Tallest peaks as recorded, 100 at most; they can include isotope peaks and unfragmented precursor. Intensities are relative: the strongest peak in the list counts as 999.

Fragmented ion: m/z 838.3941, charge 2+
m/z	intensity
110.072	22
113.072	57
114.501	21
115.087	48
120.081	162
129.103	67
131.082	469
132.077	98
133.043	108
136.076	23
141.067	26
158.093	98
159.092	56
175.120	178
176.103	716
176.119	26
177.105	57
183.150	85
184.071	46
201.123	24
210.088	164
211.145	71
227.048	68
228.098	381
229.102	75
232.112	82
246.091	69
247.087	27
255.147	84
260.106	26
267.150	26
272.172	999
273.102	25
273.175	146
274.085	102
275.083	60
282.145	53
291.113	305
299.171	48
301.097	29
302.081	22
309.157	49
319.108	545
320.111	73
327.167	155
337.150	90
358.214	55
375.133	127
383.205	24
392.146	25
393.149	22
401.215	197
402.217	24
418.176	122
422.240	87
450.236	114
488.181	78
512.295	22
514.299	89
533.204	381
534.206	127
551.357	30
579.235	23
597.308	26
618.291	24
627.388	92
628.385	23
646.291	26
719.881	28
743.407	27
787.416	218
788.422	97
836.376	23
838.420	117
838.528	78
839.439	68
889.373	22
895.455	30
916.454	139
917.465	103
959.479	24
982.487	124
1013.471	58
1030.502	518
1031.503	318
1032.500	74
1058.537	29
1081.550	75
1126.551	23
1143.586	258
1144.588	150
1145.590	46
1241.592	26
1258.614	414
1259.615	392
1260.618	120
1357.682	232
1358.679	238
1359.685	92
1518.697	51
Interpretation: (+57.02)-TC(+57.02)VDINEC(+57.02)LLEPR (prob. 85%); or none of these (prob. 15%)
Mods: carbamidomethylation on the N-terminus, carbamidomethylation on C2 and carbamidomethylation on C8; Formula: C68H114N20O25S2; Error: +1.9 ppm; Cleavages seen: 11 of 12; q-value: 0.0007; From protein: Fibrillin-1 (FBN1, P35555); Neutral mass: 1674.774 Da; Stretches of unproven order: T1-C2
Peaks accounted for: 131.082 a1 | 133.043 imm(C(cam)) | 158.093 y1-NH3 | 175.120 y1 | 232.112 C(+57.02)V-CO internal | 255.147 y2-NH3 | 260.106 C(+57.02)V internal | 272.172 y2 | 273.175 y2 13C | 291.113 a2 | 301.097 b2-H2O | 319.108 b2 | 320.111 b2 13C | 375.133 C(+57.02)VD internal | 383.205 y3-H2O | 401.215 y3 | 402.217 y3 13C | 418.176 b3 | 514.299 y4 | 533.204 b4 | 534.206 b4 13C | 618.291 a5 | 627.388 y5 | 646.291 b5 | 787.416 y6 | 788.422 y6 13C | 889.373 b7 | 916.454 y7 | 917.465 y7 13C | 1013.471 y8-NH3 | 1030.502 y8 | 1031.503 y8 13C | 1032.500 y8 13C2 | 1126.551 y9-NH3 | 1143.586 y9 | 1144.588 y9 13C | 1145.590 y9 13C2 | 1241.592 y10-NH3 | 1258.614 y10 | 1259.615 y10 13C | 1260.618 y10 13C2 | 1357.682 y11 | 1358.679 y11 13C | 1359.685 y11 13C2

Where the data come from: Species of origin: Homo sapiens. Snap-frozen tissue washed in PBS, lysed in 8 M urea with sonication, trypsin digested, C18 cleanup; 1 µg peptides on nano-LC Q Exactive, 240 min gradient, label-free DDA. Sample conditions: material: brain tumor tissue; clinical group: meningioma. Protein digestion was performed with trypsin. Instrument = Q Exactive; fragmentation = HCD.